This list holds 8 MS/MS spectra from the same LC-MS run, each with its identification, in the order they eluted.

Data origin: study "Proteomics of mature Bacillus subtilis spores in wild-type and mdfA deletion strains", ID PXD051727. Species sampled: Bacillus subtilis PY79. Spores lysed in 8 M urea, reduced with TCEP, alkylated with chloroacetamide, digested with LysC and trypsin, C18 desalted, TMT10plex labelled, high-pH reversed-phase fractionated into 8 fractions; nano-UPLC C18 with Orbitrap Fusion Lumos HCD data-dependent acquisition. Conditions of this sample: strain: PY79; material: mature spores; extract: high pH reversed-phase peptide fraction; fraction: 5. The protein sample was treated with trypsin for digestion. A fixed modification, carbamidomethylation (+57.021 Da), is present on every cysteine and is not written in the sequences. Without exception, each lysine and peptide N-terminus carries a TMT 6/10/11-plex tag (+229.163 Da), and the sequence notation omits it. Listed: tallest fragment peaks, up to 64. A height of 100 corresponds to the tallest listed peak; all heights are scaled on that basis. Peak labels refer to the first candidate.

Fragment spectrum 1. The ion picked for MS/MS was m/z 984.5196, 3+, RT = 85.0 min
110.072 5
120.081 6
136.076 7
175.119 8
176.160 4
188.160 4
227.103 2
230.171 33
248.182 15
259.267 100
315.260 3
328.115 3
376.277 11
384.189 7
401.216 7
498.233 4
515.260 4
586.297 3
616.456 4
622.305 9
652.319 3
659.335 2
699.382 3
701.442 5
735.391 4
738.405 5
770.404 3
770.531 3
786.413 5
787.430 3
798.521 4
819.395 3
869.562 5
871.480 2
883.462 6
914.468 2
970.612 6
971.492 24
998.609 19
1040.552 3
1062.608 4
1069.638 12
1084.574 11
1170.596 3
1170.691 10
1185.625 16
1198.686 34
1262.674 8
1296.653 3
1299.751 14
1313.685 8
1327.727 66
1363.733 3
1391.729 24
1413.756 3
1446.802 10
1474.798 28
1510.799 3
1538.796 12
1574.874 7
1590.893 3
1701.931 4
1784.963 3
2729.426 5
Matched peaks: 175.119 is y1 +R, 401.216 is y3 +PE, 515.260 is y4 +N, 586.297 is y5 +A, 699.382 is y6 +L, 786.413 is y7 +S, 914.468 is y8 +Q, 971.492 is y9 +G, 1084.574 is y10 +L, 1185.625 is y11 +T, 1313.685 is y12 +Q, 1062.608 is b5, 1262.674 is b7 +AE, 1391.729 is b8 +E, 1538.796 is b9 +F, 883.462 is b11^2+ +VQ, 384.189 is y3-NH3, 498.233 is y4-NH3, 1296.653 is y12-NH3, 798.521 is b3-CH4SO, 869.562 is b4-CH4SO, 998.609 is b5-CH4SO, 1069.638 is b6-CH4SO, 1198.686 is b7-CH4SO, 1327.727 is b8-CH4SO, 1474.798 is b9-CH4SO, 1701.931 is b11-CH4SO, 1363.733 is a8, 1510.799 is a9, 120.081 is imm. F, 230.171 is intact tag
Best hit: M(ox)KQAEAEEFVQTLGQSLANPER picked at isotope +1
Est. probability: 99%
Runners-up: none

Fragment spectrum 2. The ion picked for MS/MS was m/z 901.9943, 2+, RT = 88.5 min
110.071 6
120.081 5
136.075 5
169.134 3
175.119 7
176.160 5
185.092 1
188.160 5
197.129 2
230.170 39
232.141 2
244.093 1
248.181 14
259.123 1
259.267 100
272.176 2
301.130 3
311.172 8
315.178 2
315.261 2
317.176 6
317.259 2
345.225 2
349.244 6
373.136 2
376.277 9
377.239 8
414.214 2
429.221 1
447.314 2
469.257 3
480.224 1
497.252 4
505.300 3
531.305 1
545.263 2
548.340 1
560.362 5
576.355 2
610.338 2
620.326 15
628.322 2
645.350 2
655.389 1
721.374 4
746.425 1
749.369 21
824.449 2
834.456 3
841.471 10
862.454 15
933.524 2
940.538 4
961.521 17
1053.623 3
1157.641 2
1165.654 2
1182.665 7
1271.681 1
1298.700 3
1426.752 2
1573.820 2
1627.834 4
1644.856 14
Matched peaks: 175.119 is y1 +R, 232.141 is y2 +G, 345.225 is y3 +I, 531.305 is y4 +W, 645.350 is y5 +N, 841.471 is y7 +PV, 940.538 is y8 +V, 1053.623 is y9 +I, 1182.665 is y10 +E, 377.239 is b1 +F, 505.300 is b2 +Q, 620.326 is b3 +D, 749.369 is b4 +E, 862.454 is b5 +I, 961.521 is b6 +V, 1157.641 is b8 +PV, 1271.681 is b9 +N, 628.322 is y5-NH3, 824.449 is y7-NH3, 349.244 is a1, 721.374 is a4, 834.456 is a5, 933.524 is a6, 311.172 is internal-PVN, 373.136 is internal-QDE, 414.214 is internal-NWI, 497.252 is internal-PVNW, 610.338 is internal-PVNWI, 120.081 is imm. F, 230.170 is intact tag
Best hit: FQDEIVPVNWIGR picked at isotope +1
Est. probability: 99%
Runners-up: none

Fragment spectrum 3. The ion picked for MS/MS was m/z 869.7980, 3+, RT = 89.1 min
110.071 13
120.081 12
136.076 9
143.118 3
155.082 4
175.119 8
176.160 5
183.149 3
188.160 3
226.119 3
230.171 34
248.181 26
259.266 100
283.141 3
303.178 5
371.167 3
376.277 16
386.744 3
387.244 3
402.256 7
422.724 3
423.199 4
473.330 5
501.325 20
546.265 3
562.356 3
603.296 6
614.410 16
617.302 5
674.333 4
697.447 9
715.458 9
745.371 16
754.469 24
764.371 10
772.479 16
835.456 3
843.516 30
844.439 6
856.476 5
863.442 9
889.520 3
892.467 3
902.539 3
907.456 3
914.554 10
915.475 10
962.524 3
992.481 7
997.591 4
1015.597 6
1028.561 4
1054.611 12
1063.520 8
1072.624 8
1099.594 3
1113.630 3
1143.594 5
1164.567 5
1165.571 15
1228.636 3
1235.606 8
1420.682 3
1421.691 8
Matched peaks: 175.119 is y1 +R, 303.178 is y3 +GA, 546.265 is y5 +NE, 617.302 is y6 +A, 764.371 is y7 +F, 863.442 is y8 +V, 992.481 is y9 +E, 1063.520 is y10 +A, 1164.567 is y11 +T, 1235.606 is y12 +A, 1420.682 is y14 +GQ, 402.256 is b2 +TA, 501.325 is b3 +V, 614.410 is b4 +I, 715.458 is b5 +T, 772.479 is b6 +G, 843.516 is b7 +A, 914.554 is b8 +A, 1015.597 is b9 +T, 1072.624 is b10 +G, 697.447 is b5-H2O, 754.469 is b6-H2O, 997.591 is b9-H2O, 1054.611 is b10-H2O, 473.330 is a3, 120.081 is imm. F, 230.171 is intact tag, 1165.571 is y11 iso1, 1421.691 is y14 iso1
Best hit: TAVITGAATGIGQATAEVFANEGAR picked at isotope +2
Est. probability: 98%
Runners-up: none

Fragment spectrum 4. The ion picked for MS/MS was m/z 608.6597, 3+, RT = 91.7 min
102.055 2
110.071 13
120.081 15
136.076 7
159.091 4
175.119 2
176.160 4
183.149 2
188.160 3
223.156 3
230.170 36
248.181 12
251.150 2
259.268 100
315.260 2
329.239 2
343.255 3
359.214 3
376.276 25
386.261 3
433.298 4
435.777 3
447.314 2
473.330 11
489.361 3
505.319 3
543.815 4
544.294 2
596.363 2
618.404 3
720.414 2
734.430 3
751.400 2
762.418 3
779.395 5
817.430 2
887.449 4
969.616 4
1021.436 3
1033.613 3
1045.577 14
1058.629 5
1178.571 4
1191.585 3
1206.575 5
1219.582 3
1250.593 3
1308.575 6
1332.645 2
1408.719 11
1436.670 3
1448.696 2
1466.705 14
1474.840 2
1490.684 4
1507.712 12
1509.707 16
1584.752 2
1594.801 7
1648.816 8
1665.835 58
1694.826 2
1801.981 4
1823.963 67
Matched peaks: 376.276 is y1 +K, 505.319 is y2 +E, 618.404 is y3 +L, 1045.577 is y6 +YLE(na), 1408.719 is y9 +SFE, 779.395 is b4, 1206.575 is b7 +YLE(na), 1448.696 is b9 +LE, 751.400 is a4, 1178.571 is a7, 1823.963 is precursor, 102.055 is imm. E, 120.081 is imm. F, 136.076 is imm. Y, 159.091 is imm. W, 230.170 is intact tag
Best hit: WSFEYLELEK + a sodium ion in place of a proton (+21.982 Da) (site open)
Est. probability: 90%
Runners-up: none

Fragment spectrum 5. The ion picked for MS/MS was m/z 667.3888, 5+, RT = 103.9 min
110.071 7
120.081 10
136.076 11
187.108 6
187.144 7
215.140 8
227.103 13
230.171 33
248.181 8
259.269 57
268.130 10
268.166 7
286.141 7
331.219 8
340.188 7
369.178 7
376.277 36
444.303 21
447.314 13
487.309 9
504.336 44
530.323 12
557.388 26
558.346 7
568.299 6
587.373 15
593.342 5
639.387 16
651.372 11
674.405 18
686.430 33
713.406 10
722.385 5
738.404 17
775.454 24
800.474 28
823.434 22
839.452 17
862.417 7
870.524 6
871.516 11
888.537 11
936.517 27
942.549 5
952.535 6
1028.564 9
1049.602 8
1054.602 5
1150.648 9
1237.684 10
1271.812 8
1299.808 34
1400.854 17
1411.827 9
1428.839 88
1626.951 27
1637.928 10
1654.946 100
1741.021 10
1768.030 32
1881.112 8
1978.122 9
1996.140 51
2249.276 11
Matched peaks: 376.277 is y1 +K, 447.314 is y2 +A, 504.336 is y3 +G, 651.372 is y4 +M(ox), 738.404 is y5 +S, 839.452 is y6 +T, 952.535 is y7 +L, 331.219 is b1 +T, 444.303 is b2 +I, 557.388 is b3 +I, 686.430 is b4 +E, 800.474 is b5 +N, 871.516 is b6 +A, 942.549 is b7 +A, 1299.808 is b8 +K, 1428.839 is b9 +E, 1654.946 is b11 +PE, 1768.030 is b12 +I, 1881.112 is b13 +I, 1996.140 is b14 +D, 487.309 is y3-NH3, 587.373 is y4-CH4SO, 674.405 is y5-CH4SO, 775.454 is y6-CH4SO, 888.537 is y7-CH4SO, 1411.827 is b9-NH3, 1637.928 is b11-NH3, 1978.122 is b14-H2O, 2249.276 is b17-H2O, 1271.812 is a8, 1400.854 is a9, 1626.951 is a11, 187.144 is internal-TL-CO, 215.140 is internal-TL, 227.103 is internal-EP, 286.141 is internal-DVA, 340.188 is internal-PEI, 558.346 is internal-AKE, 568.299 is internal-PEIID, 713.406 is internal-KEPE, 230.171 is intact tag
Best hit: TIIENAAKEPEIIDVATLLTSM(ox)GAK picked at isotope +1
Est. probability: 99%
Runners-up: none

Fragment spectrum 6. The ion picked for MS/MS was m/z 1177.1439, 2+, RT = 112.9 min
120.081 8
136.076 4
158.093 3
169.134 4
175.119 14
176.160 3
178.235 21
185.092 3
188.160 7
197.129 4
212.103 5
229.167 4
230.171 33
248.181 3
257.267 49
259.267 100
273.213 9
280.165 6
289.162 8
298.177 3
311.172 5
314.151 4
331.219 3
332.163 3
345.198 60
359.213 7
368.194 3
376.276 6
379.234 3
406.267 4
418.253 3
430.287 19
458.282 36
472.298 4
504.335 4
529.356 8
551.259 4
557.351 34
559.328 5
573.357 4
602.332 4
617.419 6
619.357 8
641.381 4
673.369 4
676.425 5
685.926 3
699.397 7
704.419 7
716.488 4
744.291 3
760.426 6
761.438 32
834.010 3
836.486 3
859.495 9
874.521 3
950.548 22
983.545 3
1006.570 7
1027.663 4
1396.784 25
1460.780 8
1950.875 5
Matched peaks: 175.119 is y1 +R, 619.357 is y5, 950.548 is y8 +FIA, 345.198 is b1 +D, 458.282 is b2 +I, 557.351 is b3 +V, 704.419 is b4 +F, 761.438 is b5 +G, 874.521 is b6 +I, 158.093 is y1-NH3, 602.332 is y5-NH3, 673.369 is y6-NH3, 430.287 is a2, 529.356 is a3, 676.425 is a4, 314.151 is internal-PSF-H2O, 332.163 is internal-PSF, 120.081 is imm. F, 230.171 is intact tag
Best hit: DIVFGIEQGVDFIAPSFIR picked at isotope +1
Est. probability: 98%
Runners-up: none

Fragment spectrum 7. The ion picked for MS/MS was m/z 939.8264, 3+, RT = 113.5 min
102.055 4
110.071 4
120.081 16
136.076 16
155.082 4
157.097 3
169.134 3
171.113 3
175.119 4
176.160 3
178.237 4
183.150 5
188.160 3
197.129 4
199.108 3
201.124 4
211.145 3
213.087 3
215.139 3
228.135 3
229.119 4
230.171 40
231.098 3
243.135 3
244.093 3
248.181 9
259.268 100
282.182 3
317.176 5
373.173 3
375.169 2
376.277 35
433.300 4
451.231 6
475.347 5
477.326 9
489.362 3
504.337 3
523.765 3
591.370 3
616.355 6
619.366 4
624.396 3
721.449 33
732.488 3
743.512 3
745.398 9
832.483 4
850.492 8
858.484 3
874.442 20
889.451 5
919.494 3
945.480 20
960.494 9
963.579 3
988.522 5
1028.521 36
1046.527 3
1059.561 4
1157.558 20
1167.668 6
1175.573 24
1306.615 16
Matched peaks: 376.277 is y1 +K, 477.326 is y2 +T, 624.396 is y3 +F, 721.449 is y4 +P, 850.492 is y5 +E, 963.579 is y6 +I, 1167.668 is y8 +GF, 616.355 is b4, 745.398 is b5 +E, 874.442 is b6 +E, 945.480 is b7 +A, 1046.527 is b8 +T, 1175.573 is b9 +E, 1306.615 is b10 +M, 832.483 is y5-H2O, 1028.521 is b8-H2O, 1157.558 is b9-H2O, 201.124 is internal-IS, 213.087 is internal-TE-H2O, 215.139 is internal-IE-CO, 231.098 is internal-TE, 243.135 is internal-IE, 102.055 is imm. E, 120.081 is imm. F, 230.171 is intact tag
Best hit: GISEEEATEMIVMGFIEPFTK picked at isotope +1
Est. probability: 99%
Runners-up: none

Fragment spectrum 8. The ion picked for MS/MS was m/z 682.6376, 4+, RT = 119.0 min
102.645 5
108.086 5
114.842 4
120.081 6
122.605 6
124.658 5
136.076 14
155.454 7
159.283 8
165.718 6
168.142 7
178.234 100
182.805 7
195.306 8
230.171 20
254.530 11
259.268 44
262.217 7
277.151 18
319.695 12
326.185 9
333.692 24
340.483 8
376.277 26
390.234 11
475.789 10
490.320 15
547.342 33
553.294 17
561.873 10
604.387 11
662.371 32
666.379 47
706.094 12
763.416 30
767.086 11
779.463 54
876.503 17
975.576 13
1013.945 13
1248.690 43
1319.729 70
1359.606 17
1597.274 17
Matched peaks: 376.277 is y1 +K, 490.320 is y2 +N, 547.342 is y3 +G, 662.371 is y4 +N(deam), 763.416 is y5 +T, 876.503 is y6 +L, 975.576 is y7 +V, 553.294 is b3 +HAD, 277.151 is b3^2+, 666.379 is b4 +I, 333.692 is b4^2+, 779.463 is b5 +I, 390.234 is b5^2+, 1248.690 is b10, 1319.729 is b11 +A, 136.076 is imm. Y, 230.171 is intact tag
Best hit: HADIIVAGNQAYVAVVLTN(deam)GNK picked at isotope +1
Est. probability: 90%
Runners-up: none